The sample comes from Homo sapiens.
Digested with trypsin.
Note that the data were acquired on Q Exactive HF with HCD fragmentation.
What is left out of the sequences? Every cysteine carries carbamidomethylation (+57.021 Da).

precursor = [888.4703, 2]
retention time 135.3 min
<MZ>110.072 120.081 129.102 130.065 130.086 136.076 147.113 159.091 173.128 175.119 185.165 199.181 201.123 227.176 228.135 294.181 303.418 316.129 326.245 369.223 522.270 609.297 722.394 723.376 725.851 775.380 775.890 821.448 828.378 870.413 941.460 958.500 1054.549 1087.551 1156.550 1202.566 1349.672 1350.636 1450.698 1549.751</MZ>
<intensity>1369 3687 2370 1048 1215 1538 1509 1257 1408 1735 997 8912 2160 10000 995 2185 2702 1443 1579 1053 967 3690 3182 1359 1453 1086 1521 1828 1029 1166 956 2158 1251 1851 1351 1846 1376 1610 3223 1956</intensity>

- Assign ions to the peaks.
  110.072: imm. H, 120.081: imm. F, 129.102: y1-H2O, 130.086: y1-NH3, 147.113: y1, 173.128: int VT-CO, 199.181: a2, 201.123: int VT, 227.176: b2, 294.181: y2, 326.245: b3, 522.270: y4, 609.297: y5, 722.394: y6, 725.851: y12++, 775.380: y13++, 821.448: y7, 958.500: y8, 1054.549: b9, 1087.551: y9, 1202.566: y10, 1349.672: y11, 1450.698: y12, 1549.751: y13

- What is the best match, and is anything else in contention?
  #1 LIVTFDEHVISNNFK: secure

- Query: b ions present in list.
  b2, b3 and b9.

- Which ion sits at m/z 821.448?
  m/z 821.448 is labelled y7, which refers to the last 7 residues (VISNNFK), charge 1+.

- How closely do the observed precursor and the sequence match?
  The calculated m/z equals 888.4700; accordingly, the error equals +0.4 ppm.